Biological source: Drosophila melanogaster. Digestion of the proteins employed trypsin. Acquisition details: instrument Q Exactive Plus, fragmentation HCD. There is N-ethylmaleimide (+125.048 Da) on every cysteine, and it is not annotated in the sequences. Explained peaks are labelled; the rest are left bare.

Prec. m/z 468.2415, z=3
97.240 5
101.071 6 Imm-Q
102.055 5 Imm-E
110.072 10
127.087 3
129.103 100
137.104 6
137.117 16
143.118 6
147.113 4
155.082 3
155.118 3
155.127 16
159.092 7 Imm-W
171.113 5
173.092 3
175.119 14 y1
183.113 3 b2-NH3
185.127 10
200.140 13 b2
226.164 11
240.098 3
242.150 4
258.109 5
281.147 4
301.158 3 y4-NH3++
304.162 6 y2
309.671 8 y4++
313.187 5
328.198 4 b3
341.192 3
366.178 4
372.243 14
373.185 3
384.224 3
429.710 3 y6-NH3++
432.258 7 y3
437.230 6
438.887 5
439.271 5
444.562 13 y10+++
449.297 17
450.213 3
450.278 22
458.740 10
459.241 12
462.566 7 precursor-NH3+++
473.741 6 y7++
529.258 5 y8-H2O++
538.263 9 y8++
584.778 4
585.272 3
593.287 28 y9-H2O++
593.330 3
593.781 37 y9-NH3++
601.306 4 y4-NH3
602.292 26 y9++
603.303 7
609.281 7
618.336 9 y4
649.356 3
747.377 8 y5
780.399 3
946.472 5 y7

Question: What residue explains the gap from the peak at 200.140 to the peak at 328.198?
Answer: It works out to 128.058, which fits glutamine (Q) (residue mass 128.059).

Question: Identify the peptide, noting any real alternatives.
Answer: AKQEAQEWKER
Chance of being right: 99%